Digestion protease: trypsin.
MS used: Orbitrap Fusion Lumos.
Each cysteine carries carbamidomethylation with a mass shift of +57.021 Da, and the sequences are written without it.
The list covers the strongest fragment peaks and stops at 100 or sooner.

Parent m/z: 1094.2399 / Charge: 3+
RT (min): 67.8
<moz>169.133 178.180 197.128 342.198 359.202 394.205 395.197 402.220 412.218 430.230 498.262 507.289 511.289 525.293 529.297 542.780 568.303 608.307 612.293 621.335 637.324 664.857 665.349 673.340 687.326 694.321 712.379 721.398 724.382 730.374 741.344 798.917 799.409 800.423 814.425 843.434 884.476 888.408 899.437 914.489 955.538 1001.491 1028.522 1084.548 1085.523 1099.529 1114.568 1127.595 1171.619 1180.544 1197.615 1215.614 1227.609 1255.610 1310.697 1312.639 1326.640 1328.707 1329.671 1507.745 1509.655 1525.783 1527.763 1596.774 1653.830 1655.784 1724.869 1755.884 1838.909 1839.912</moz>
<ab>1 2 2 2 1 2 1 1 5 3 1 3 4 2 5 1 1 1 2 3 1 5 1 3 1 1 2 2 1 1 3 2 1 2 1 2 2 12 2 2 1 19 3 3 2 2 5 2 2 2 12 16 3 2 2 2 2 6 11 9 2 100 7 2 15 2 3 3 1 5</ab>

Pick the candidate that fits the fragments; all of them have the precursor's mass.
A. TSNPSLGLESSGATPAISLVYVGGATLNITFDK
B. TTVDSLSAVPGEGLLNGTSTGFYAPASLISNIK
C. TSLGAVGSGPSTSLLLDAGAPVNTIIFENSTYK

Answer: C, TSLGAVGSGPSTSLLLDAGAPVNTIIFENSTYK.

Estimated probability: 99%
Ion assignments: {"y4": 498.262, "y5": 612.293, "y6": 741.344, "y7": 888.408, "y8": 1001.491, "y9": 1114.568, "y10++": 608.307, "y11": 1329.671, "y11++": 665.349, "y13": 1525.783, "y14++": 798.917, "y15": 1653.830, "y16": 1724.869, "y17": 1839.912, "b5": 430.230, "b6": 529.297, "b8": 673.340, "b9": 730.374, "b14": 1215.614, "b15": 1328.707, "b20": 1755.884, "y11-NH3": 1312.639, "b5-H2O": 412.218, "b6-H2O": 511.289, "b7-H2O": 568.303, "b13-H2O": 1084.548, "b14-H2O": 1197.615, "b15-H2O": 1310.697, "internal-PV-CO": 169.133, "internal-PV": 197.128}